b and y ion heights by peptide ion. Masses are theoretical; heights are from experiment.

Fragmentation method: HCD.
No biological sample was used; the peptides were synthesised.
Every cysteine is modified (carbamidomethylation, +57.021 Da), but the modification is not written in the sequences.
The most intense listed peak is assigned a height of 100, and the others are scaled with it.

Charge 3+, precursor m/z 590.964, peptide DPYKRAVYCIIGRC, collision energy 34
179.05 11 y1
213.09 12 b2
253.13 5 y4^2
330.68 2 b5^2
335.15 2 y2
366.20 2 b6^2
376.15 3 b3
389.69 3 y6^2
392.17 55 y3
415.73 4 b7^2
497.26 5 b8^2
505.26 100 y4
520.75 2 y8^2
577.28 10 b9^2
618.34 54 y5
633.82 4 b10^2
634.32 18 y10^2
690.36 3 b11^2
698.37 42 y11^2
731.38 2 b6
778.37 34 y6
779.90 61 y12^2
828.43 5 y13^2
830.45 4 b7
941.43 16 y7
993.52 2 b8
1040.50 1 y8
1111.54 2 y9
1153.55 2 b9

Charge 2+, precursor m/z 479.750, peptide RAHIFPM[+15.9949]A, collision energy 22
228.15 1 b2
237.09 3 y2
313.18 4 b5^2
334.14 87 y3
361.71 8 b6^2
365.20 5 b3
435.23 46 b7^2
478.29 21 b4
481.21 19 y4
625.36 100 b5
722.41 2 b6

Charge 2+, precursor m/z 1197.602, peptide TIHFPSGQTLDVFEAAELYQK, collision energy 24
352.20 4 b3
438.23 1 y3
499.27 6 b4
1022.01 2 y18^2
1090.54 6 y19^2
1197.61 100 y10
1895.94 5 y17

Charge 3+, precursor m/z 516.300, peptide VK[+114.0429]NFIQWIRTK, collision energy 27
147.11 5 y1
248.16 2 y2
259.18 2 y4^2
302.17 2 b4^2
342.21 6 b2
352.22 12 y5^2
358.71 5 b5^2
404.26 8 y3
416.25 13 y6^2
422.74 3 b6^2
456.26 5 b3
472.79 2 y7^2
517.35 30 y4
546.32 6 y8^2
603.32 100 b4
650.37 3 b9^2
700.89 2 b10^2
703.42 79 y5
716.41 35 b5
724.41 26 y10^2
831.48 59 y6
844.47 15 b6
944.57 3 y7

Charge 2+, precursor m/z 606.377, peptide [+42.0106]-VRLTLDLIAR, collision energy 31
175.12 45 y1
246.16 5 y2
298.19 22 b2
359.24 4 y3
411.27 8 b3
472.32 100 y4
483.80 5 b8^2
535.84 4 y9^2
587.35 12 y5
700.44 9 y6
740.43 97 b6
801.48 20 y7
853.51 24 b7
914.57 27 y8
966.60 17 b8
1037.64 19 b9

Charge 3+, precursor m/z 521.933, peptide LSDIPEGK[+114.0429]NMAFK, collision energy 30
147.11 7 y1
201.12 18 b2
294.18 7 y2
316.15 16 b3
365.22 4 y3
426.72 1 y6^2
429.23 2 b4
455.23 2 y7^2
496.26 2 y4
568.28 100 y9^2
610.30 5 y5
624.82 7 y10^2
682.34 1 y11^2
725.85 4 y12^2
852.44 2 y6
909.46 10 y7
1038.50 5 y8
1135.56 21 y9

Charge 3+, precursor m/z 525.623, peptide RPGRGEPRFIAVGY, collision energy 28
182.08 5 y1
239.10 5 y2
327.18 7 b6^2
413.23 2 y7^2
526.28 100 y9^2
619.35 2 b11^2
668.88 3 b12^2
697.39 3 b13^2
709.88 3 y13^2
922.51 3 y8

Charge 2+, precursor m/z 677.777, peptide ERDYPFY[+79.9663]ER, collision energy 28
175.12 42 y1
286.15 19 b2
304.16 19 y2
396.16 9 y5^2
401.18 66 b3
526.20 2 b7^2
547.19 13 y3
564.24 44 b4
613.26 94 y8^2
661.29 2 b5
694.26 8 y4
791.31 100 y5
808.36 17 b6
954.38 81 y6
1051.39 15 b7
1069.40 33 y7
1180.43 21 b8

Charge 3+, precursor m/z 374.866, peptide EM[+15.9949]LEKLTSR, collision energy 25
175.12 10 y1
182.10 3 y3^2
238.65 5 y4^2
262.15 31 y2
277.09 4 b2
302.69 38 y5^2
363.20 92 y3
367.21 22 y6^2
423.76 100 y7^2
476.28 49 y4
497.27 11 y8^2
519.21 2 b4
604.38 28 y5
733.42 8 y6

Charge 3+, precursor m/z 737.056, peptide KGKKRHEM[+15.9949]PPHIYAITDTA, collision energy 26
191.10 50 y2
306.13 9 y3
407.18 11 y4
520.26 5 y5
671.86 21 b11^2
728.40 50 b12^2
809.94 18 b13^2
845.45 45 b14^2
902.00 100 b15^2
952.52 24 b16^2
1010.03 82 b17^2
1011.55 9 b8
1041.03 8 y18^2

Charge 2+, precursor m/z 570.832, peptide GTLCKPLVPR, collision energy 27
159.08 2 b2
175.12 5 y1
272.17 18 y2
355.24 2 y6^2
371.24 2 y3
432.19 10 b4
435.25 16 b8^2
484.32 2 y4
491.80 17 y8^2
542.32 5 y9^2
560.29 4 b5
581.38 100 y5
709.47 23 y6
770.42 1 b7
869.49 32 b8
982.59 5 y8

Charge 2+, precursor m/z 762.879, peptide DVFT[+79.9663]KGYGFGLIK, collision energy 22
147.11 34 y1
260.20 33 y2
362.17 9 b3
430.30 20 y4
634.39 20 y6
655.83 46 y11^2
671.28 12 b5
705.37 100 y12^2
797.46 16 y7
854.48 66 y8
891.36 16 b7
982.57 28 y9
1095.45 16 b9
1265.56 20 b11
1378.64 31 b12

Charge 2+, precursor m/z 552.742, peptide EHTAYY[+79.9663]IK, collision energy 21
147.11 12 y1
260.20 7 y2
267.11 76 b2
368.16 17 b3
439.19 6 b4
488.22 33 y7^2
503.23 17 y3
602.26 3 b5
666.29 26 y4
737.33 39 y5
838.37 100 y6
845.29 4 b6
958.37 8 b7

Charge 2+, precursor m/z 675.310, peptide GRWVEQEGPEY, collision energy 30
182.08 21 y1
214.13 8 b2
311.12 3 y2
378.69 2 b6^2
400.21 6 b3
408.18 42 y3
443.21 3 b7^2
465.20 20 y4
471.73 8 b8^2
499.28 26 b4
520.25 3 b9^2
584.77 4 b10^2
594.24 6 y5
628.32 33 b5
756.38 27 b6
885.42 67 b7
942.44 100 b8
1168.54 33 b10